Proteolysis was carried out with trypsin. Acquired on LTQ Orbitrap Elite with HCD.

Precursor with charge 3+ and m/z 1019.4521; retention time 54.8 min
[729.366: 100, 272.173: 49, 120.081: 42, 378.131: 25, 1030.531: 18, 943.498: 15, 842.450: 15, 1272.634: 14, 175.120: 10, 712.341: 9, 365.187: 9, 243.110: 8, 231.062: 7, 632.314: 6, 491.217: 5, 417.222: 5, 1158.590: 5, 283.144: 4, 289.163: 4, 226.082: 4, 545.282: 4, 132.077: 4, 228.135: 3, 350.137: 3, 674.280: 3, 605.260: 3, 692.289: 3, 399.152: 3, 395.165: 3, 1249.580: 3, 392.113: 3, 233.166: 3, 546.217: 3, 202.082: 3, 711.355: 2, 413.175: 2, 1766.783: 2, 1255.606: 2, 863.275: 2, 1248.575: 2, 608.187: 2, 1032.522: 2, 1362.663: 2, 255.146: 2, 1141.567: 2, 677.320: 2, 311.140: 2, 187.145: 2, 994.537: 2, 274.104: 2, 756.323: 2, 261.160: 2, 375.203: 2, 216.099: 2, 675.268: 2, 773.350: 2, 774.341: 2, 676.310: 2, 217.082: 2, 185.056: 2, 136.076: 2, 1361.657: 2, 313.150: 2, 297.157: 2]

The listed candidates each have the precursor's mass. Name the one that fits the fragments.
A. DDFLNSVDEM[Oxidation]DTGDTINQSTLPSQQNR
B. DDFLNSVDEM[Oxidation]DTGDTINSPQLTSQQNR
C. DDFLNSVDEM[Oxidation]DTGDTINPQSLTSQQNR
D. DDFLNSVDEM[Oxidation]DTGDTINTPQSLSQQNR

It is A, DDFLNSVDEM[Oxidation]DTGDTINQSTLPSQQNR.

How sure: near certain
Fragment assignments:
729.366 → y6
120.081 → Imm-F
378.131 → b3
1030.531 → y9
943.498 → y8
842.450 → y7
1272.634 → y11
175.120 → y1
712.341 → y6-NH3
365.187 → y6²⁺
243.110 → internal NQ
231.062 → b2
632.314 → y5
491.217 → b4
417.222 → y3
1158.590 → y10
289.163 → y2
545.282 → y4
228.135 → internal LN
350.137 → a3
674.280 → b6-H2O
605.260 → b5
692.289 → b6
392.113 → internal DEM[Oxidation]
233.166 → internal FL-CO
202.082 → internal NS
711.355 → y6-H2O
1255.606 → y11-NH3
1141.567 → y10-NH3
274.104 → internal DTG
261.160 → internal FL
375.203 → internal FLN
216.099 → internal QS
675.268 → b6-NH3
773.350 → b7-H2O
217.082 → internal DT
313.150 → internal PSQ